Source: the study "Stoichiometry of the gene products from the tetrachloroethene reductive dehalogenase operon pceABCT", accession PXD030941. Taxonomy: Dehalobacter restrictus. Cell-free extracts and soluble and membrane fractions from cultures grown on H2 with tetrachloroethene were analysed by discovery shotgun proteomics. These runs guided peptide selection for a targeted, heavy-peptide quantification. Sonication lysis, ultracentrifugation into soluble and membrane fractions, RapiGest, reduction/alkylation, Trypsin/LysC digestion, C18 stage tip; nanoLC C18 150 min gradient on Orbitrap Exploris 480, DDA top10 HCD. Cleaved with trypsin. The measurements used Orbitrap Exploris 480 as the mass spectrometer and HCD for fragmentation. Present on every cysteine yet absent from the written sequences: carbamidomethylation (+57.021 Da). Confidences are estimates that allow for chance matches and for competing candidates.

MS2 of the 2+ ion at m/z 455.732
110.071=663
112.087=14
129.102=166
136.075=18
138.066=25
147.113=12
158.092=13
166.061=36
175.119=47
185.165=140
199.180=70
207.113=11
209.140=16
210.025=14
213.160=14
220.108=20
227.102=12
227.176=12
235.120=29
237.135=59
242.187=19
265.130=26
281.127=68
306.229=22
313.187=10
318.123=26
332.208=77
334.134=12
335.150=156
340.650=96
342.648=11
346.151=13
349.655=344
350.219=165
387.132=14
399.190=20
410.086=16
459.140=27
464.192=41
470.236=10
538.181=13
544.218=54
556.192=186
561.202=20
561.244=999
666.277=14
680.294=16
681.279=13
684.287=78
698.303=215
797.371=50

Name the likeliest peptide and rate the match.
LVHPECR
Certainty: almost certain, 99%
Also possible: nothing close

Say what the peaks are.
110.071 -> immonium H, 112.087 -> immonium R-NH3, 158.092 -> y1-NH3+, 175.119 -> y1+, 185.165 -> a2+, 209.140 -> int. VH-CO, 213.160 -> b2+, 227.102 -> int. PE, 235.120 -> int. HP, 237.135 -> int. VH, 281.127 -> y4++, 318.123 -> y2-NH3+, 332.208 -> b3-H2O+, 335.150 -> y2+, 340.650 -> y5-H2O++, 349.655 -> y5++, 350.219 -> b3+, 387.132 -> int. PEC, 399.190 -> y6++, 464.192 -> y3+, 544.218 -> y4-NH3+, 561.244 -> y4+, 680.294 -> y5-H2O+, 681.279 -> y5-NH3+, 698.303 -> y5+, 797.371 -> y6+

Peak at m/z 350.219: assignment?
mz=350.219; ion=b3+; description=the first 3 residues (LVH), charge 1+

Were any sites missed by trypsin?
No missed sites.